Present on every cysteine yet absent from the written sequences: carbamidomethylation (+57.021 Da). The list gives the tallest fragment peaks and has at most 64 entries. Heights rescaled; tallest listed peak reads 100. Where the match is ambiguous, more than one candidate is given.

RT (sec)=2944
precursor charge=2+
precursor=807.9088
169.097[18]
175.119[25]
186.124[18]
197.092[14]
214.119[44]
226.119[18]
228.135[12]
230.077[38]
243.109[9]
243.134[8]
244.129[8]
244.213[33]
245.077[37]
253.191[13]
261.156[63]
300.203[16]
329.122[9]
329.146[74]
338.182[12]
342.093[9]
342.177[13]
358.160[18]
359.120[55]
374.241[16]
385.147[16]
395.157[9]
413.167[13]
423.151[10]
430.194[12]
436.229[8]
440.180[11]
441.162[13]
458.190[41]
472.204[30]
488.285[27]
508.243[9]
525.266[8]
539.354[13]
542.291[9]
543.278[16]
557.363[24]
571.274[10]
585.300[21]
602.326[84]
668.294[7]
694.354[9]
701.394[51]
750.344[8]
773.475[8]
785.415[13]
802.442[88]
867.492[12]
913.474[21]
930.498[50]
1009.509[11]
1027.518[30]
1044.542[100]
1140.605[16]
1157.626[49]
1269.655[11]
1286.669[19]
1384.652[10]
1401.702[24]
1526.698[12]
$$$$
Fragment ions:
- y2, 261.156
- y3, 374.241
- y4, 488.285
- y5, 602.326
- y6, 701.394
- y7, 802.442
- y8, 930.498
- y9, 1044.542
- y10, 1157.626
- y11, 1286.669
- y12, 1401.702
- b2, 214.119
- b3, 329.146
- b4, 458.190
- b5, 571.274
- y2-NH3, 244.129
- y5-NH3, 585.300
- y7-NH3, 785.415
- y8-NH3, 913.474
- y9-NH3, 1027.518
- y10-NH3, 1140.605
- y11-NH3, 1269.655
- b2-NH3, 197.092
- b4-H2O, 440.180
- b4-NH3, 441.162
- b6-NH3, 668.294
- a2, 186.124
- a4, 430.194
- a5, 543.278
- internal-LN, 228.135
- internal-ND, 230.077
- internal-NQ, 243.109
- internal-EL, 243.134
- internal-DE, 245.077
- internal-NNL, 342.177
- internal-DEL, 358.160
- internal-NDE, 359.120
- internal-NDEL, 472.204
Peptide matches:
* VNDELNQTVNNLNK [high]
Elemental formula: C66H111N21O26
Explained intensity: 77%
Backbone bonds with an ion: 11 of 13
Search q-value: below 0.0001
Source protein: Uncharacterized protein (EHI_076250, C4M894)
Location: 285-298
Protein's organism: Entamoeba histolytica
Precursor neutral mass: 1613.803 Da
Residues the ladder does not order: V1-N2, N13-K14

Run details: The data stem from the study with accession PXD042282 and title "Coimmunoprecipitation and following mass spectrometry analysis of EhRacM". Taxonomy: Entamoeba histolytica HM-1:IMSS. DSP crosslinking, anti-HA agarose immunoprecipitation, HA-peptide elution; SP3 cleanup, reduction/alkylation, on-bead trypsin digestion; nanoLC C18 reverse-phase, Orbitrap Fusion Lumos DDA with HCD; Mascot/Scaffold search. Recorded for this sample: strain: HM-1:IMSS; material: trophozoites; genotype: HA-EhRacM overexpression; treatment: DSP crosslinking; medium: BIS medium; extract: anti-HA co-immunoprecipitation eluate. Proteins were subjected to digestion with trypsin. The spectra were recorded on Orbitrap Fusion Lumos.